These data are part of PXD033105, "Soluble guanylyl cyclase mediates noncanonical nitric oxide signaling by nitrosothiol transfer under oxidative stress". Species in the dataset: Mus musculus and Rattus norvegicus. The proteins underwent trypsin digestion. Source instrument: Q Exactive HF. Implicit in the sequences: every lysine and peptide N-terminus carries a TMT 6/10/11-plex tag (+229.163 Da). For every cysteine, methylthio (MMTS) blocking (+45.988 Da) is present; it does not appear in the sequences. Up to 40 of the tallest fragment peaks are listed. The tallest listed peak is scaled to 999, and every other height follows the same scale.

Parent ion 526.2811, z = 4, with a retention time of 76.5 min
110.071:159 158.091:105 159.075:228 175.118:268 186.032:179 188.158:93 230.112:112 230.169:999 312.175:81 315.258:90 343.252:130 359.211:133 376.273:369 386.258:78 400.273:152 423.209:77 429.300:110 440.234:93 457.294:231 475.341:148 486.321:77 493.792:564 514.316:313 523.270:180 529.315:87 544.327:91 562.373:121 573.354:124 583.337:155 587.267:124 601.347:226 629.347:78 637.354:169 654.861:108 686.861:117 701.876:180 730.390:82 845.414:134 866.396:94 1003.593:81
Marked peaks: 175.118 = y1, 312.175 = y2, 440.234 = y3, 587.267 = y4, 629.347 = y8^2, 686.861 = y9^2, 343.252 = b1, 400.273 = b2, 457.294 = b3, 514.316 = b4, 601.347 = b5, 730.390 = b6, 845.414 = b7, 637.354 = b9^2, 701.876 = b10^2, 158.091 = y1-NH3, 423.209 = y3-NH3, 523.270 = y4-CH4SO, 654.861 = y9-CH4SO^2, 583.337 = b5-H2O, 315.258 = a1, 429.300 = a3, 486.321 = a4, 573.354 = a5, 544.327 = internal DAK, 110.071 = immonium H, 230.169 = tag ion
Peptide: LGGGSEDAKEIM(+15.99)QHR
Certainty: confident, 99%
Modified residues: oxidation on M12 | Elemental formula: C82[13C]8H150N24[15N]2O29S | Precursor mass error: -1.8 ppm | Intensity explained: 67% | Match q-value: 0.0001 | Observed mass: 2101.095 Da